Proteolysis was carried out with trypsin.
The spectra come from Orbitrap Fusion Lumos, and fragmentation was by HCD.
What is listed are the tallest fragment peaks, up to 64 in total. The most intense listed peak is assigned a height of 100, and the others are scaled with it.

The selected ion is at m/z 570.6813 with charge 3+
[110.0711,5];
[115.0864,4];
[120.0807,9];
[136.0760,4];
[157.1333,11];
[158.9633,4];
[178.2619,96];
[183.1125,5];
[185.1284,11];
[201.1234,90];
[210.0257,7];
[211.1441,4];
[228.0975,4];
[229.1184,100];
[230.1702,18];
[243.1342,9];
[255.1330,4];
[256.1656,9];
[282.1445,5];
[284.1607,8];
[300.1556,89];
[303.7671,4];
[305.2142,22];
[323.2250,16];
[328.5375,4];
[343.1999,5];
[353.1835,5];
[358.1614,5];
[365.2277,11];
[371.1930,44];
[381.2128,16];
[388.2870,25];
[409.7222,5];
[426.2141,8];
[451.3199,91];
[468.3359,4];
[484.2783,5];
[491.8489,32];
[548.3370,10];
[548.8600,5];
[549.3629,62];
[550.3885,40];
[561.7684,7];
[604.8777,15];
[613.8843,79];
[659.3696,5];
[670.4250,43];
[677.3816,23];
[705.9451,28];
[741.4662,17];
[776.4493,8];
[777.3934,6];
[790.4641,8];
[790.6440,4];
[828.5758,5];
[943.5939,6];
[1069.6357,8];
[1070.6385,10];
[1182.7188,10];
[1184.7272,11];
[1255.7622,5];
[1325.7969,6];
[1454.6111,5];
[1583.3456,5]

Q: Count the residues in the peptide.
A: A total of 10 residues.

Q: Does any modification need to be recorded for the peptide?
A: Modified: yes (a TMTpro tag on K8 and a TMTpro tag on K10).

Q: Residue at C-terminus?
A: Residue: lysine (K).

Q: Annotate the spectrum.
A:
y(1) +K[TMTpro] 451.3199
y(2) +V 550.3885
y(3)²⁺ +K[TMTpro] 491.8489
y(4)²⁺ +D 549.3629
y(5)²⁺ +E 613.8843
y(6)²⁺ +L 670.4250
y(7)²⁺ +A 705.9451
y(8)²⁺ +A 741.4662
b(2) +DL 229.1184
b(3) +A 300.1556
b(4) +A 371.1930
b(5) +L 484.2783
y(5)-H2O²⁺ 604.8777
b(3)-H2O 282.1445
b(4)-H2O 353.1835
a(2) 201.1234
a(4) 343.1999
internal LA-CO 157.1333
internal LA 185.1284
internal LE 243.1342
internal LAA 256.1656
internal LED 358.1614
internal DK[TMTpro] 548.3370
internal EDK[TMTpro]-H2O 659.3696
internal EDK[TMTpro] 677.3816
internal EDK[TMTpro]V 776.4493
internal LEDK[TMTpro] 790.4641
intact tag 305.2142

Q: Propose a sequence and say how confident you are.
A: DLAALEDK[TMTpro]VK[TMTpro]
Confidence in the match: secure

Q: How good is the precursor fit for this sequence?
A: Against the calculated m/z of 570.6813, the error is 0.0 ppm.